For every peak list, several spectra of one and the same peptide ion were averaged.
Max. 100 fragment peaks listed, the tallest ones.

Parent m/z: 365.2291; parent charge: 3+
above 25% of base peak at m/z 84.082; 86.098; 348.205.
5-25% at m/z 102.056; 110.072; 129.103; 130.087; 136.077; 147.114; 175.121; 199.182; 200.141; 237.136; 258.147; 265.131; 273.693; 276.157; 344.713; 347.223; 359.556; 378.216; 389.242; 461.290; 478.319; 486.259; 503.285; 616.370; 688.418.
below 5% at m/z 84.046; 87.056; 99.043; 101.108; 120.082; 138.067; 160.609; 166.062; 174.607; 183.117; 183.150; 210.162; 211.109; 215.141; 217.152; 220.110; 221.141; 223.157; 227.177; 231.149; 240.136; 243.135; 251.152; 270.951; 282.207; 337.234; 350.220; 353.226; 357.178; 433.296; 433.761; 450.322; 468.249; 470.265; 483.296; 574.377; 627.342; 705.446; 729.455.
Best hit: KVHIINLEK - 0.99
Chemical formula: C50H88N14O13
Protein's organism: Escherichia coli
Order taken from the database: none
Assignments: [(84.046, "imm(E-H2O)"), (84.082, "imm(K-NH3)"), (86.098, "imm(L/I)"), (87.056, "imm(N)"), (101.108, "a1"), (102.056, "imm(E)"), (110.072, "imm(H)"), (129.103, "y1-H2O"), (130.087, "y1-NH3"), (147.114, "y1"), (174.607, "b3-NH3^2+"), (183.117, "b3^2+"), (199.182, "int II-CO"), (210.162, "b2-H2O"), (215.141, "int LE-CO"), (223.157, "int HI-CO"), (227.177, "int II"), (231.149, "b4-NH3^2+"), (237.136, "int VH"), (243.135, "int LE"), (251.152, "int HI"), (258.147, "y2-H2O"), (276.157, "y2"), (337.234, "a3"), (344.713, "b6-NH3^2+"), (347.223, "b3-H2O"), (348.205, "b3-NH3"), (350.220, "int VHI"), (353.226, "b6^2+"), (357.178, "int NLE"), (359.556, "precursor-NH3^3+"), (389.242, "y3"), (433.761, "y7^2+"), (450.322, "a4"), (461.290, "b4-NH3"), (470.265, "int INLE"), (478.319, "b4"), (483.296, "y8^2+"), (486.259, "y4-NH3"), (503.285, "y4"), (574.377, "b5-NH3"), (616.370, "y5"), (688.418, "b6-NH3"), (705.446, "b6"), (729.455, "y6")]

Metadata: Origin (species): Escherichia coli. Method used for fragmentation: HCD.